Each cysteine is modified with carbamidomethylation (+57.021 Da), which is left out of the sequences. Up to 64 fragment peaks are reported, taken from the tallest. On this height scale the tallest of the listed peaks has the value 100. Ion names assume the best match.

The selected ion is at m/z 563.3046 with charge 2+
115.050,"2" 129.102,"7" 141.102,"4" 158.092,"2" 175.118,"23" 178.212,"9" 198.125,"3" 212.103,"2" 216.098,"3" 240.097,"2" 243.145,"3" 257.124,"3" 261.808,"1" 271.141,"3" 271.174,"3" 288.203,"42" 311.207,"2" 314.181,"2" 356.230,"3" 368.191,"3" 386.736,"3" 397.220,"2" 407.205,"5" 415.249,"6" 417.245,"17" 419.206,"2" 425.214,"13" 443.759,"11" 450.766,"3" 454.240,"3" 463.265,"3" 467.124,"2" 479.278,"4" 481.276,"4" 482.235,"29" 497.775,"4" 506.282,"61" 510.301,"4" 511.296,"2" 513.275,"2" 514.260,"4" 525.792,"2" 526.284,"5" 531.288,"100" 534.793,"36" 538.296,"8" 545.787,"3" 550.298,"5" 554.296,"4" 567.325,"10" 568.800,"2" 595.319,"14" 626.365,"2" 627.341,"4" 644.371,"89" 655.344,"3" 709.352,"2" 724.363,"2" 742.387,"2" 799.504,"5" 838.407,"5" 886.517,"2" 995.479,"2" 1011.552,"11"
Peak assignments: y1-NH3+ = 158.092, y1+ = 175.118, a3+ = 212.103, b3+ = 240.097, y2-NH3+ = 271.174, y2+ = 288.203, AK[GG] internal = 314.181, K[GG]I internal = 356.230, y3+ = 417.245, y6++ = 443.759, a4+ = 454.240, y7++ = 479.278, b4+ = 482.235, y4-H2O+ = 513.275, y4-NH3+ = 514.260, y4+ = 531.288, parent-H2O++ = 554.296, a5+ = 567.325, b5+ = 595.319, y5-H2O+ = 626.365, y5-NH3+ = 627.341, y5+ = 644.371, b7+ = 838.407, y6+ = 886.517
Ranked matches: {"[Gln->pyro-Glu]-QGAK[GG]INEIR": "99%"}
PTMs: cyclisation to pyroglutamate on the N-terminus and a diglycine remnant of ubiquitin on K4; Theoretical neutral mass: 1124.5938 Da; Bonds covered: 7 of 8; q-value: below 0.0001; Source protein: Poly(rC)-binding protein 2 (PCBP2, Q15366); Organism: Homo sapiens; Order not fixed by the main ion series: Q1-G2

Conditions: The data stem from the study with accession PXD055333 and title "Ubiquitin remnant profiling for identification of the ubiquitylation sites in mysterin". The sample analysed here came from Homo sapiens. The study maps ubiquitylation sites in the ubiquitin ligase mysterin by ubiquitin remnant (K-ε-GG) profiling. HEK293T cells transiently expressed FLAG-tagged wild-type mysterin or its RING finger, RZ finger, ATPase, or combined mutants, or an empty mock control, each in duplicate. Sample conditions: strain: HEK293T; material: cells; genotype: mysterin RING finger and RZ finger mutant (H4014N/H4509A) overexpression; extract: K-ε-GG ubiquitin remnant peptide enrichment. Digestion protease: trypsin. How were the spectra acquired? On Orbitrap Fusion Lumos, using HCD.